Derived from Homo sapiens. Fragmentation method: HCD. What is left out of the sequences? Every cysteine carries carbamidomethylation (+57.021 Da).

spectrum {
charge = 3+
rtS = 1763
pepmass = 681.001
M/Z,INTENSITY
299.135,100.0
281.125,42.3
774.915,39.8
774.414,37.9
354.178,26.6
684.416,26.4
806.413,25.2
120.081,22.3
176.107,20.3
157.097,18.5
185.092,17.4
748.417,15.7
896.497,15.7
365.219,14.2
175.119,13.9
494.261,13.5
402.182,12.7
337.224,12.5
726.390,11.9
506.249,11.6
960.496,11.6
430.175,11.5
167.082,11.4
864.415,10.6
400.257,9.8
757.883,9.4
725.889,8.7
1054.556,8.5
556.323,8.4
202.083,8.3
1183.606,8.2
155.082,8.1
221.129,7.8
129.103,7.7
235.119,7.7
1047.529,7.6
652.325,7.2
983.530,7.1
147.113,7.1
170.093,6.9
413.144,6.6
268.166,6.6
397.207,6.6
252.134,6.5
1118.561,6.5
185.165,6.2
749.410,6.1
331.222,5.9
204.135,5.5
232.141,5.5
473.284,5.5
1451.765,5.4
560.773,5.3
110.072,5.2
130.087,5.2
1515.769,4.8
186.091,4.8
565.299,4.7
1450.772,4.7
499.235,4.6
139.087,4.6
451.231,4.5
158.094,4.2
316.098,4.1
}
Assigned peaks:
175.119	y1
232.141	y2
473.284	y4
748.417	y6
960.496	y8
1047.529	y9
1118.561	y10
757.883	y14²⁺
806.413	y15²⁺
185.092	b2
299.135	b3
430.175	b4
158.094	y1-NH3
556.323	y5-CH4SO
684.416	y6-CH4SO
896.497	y8-CH4SO
983.530	y9-CH4SO
1183.606	y11-CH4SO
1450.772	y14-CH4SO
725.889	y14-CH4SO²⁺
774.414	y15-CH4SO²⁺
167.082	b2-H2O
281.125	b3-H2O
157.097	a2
402.182	a4
252.134	int. PPG
268.166	int. PGI
365.219	int. PPGI
397.207	int. PGIE
494.261	int. PPGIE
565.299	int. PPGIEA
726.390	y14-CH4SO²⁺ M+1
774.915	y15-CH4SO²⁺ M+1
1451.765	y14-CH4SO M+1
Peptide matches:
#1 PSNMPPGIEASPDKM[Oxidation]LQGR, 0.99
PTMs: oxidation on M15
Explained intensity: 68%
Source protein: Catalase (CAT, P04040)
Taxon: Homo sapiens
Measured neutral mass: 2039.981 Da